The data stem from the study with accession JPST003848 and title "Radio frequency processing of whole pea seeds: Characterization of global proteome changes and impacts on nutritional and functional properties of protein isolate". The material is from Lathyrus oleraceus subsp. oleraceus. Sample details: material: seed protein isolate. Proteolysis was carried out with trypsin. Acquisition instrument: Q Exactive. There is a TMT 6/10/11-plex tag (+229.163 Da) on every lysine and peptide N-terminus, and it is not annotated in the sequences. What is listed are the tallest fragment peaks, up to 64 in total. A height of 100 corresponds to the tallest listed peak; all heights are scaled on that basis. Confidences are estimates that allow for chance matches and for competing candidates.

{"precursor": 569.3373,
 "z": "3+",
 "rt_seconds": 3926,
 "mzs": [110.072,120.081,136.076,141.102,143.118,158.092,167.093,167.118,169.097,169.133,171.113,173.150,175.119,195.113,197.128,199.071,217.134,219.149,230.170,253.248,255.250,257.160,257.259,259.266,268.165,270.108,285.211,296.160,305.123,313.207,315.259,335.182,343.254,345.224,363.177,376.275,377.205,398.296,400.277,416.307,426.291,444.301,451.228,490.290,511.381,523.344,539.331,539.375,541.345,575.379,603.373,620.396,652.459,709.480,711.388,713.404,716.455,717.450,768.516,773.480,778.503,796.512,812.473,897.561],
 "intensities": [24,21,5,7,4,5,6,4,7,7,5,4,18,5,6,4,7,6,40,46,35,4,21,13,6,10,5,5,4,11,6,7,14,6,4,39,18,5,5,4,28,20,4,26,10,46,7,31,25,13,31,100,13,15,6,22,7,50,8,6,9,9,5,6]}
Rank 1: M(ox)LIIGSEPPFK 99%
Modified residues: oxidation on M1; Elemental formula: C74[13C]8H134N14[15N]2O20S; Monoisotopic mass: 1704.9890 Da; Precursor mass error: +0.6 ppm; Intensity explained: 52%; Protein: Elongation factor 1-gamma (KIW84_040009, A0A9D4X517); Location: 339-349; Order not shown by the fragments: S6-E7
Peak assignments:
immonium F: 120.08
whole tag: 230.17
y(1): 376.28
b(1): 377.21
b(2)-CH4SO: 426.29
b(2): 490.29
y(2): 523.34
b(3)-CH4SO: 539.38
a(3): 575.38
b(3): 603.37
y(3): 620.40
b(4)-CH4SO: 652.46
b(5)-CH4SO: 709.48
b(4): 716.46
y(4): 717.45
b(5): 773.48
b(6)-CH4SO: 796.51